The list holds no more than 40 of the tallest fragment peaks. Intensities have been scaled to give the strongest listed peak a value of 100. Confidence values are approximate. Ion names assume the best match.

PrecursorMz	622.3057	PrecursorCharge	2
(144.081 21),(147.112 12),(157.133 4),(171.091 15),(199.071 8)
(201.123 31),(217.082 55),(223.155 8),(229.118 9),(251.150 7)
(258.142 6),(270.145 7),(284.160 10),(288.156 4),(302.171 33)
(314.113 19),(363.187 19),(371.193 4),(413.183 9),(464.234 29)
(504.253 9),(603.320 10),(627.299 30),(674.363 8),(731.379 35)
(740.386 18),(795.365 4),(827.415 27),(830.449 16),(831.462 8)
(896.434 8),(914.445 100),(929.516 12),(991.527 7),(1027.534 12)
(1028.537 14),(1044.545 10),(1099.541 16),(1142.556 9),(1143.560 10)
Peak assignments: {"y(1) +K": 147.112, "y(3) +SE": 363.187, "y(4) +T": 464.234, "y(5) +Y": 627.299, "y(6) +L": 740.386, "y(7) +S": 827.415, "y(8) +S": 914.445, "y(9) +L": 1027.534, "y(10) +N[+0.9840]": 1142.556, "b(2) +TN[+0.9840]": 217.082, "y(2)-H2O": 258.142, "y(8)-H2O": 896.434, "b(2)-H2O": 199.071, "a(3)": 302.171, "internal LS": 201.123, "internal N[+0.9840]L": 229.118, "internal LSS-H2O": 270.145, "internal LSS": 288.156, "y(9) 13C": 1028.537, "y(10) 13C": 1143.560}
Peptide: TN[+0.9840]LSSLYTSEK
Confidence in the match: 99%
Other candidates: -
PTMs: deamidation on N2
Formula: C53H86N12O22
Mass error: -0.9 ppm
Bonds covered: 9 of 10
Taxon: Bdellovibrio bacteriovorus
Precursor neutral mass: 1242.597 Da

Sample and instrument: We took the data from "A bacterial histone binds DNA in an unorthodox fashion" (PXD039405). Experimental condition: organism: Bdellovibrio bacteriovorus; material: cells; extract: whole cell extract; method: Q Exactive, HCD, 120 min gradient. Proteolysis: trypsin. How were the ions fragmented? By HCD.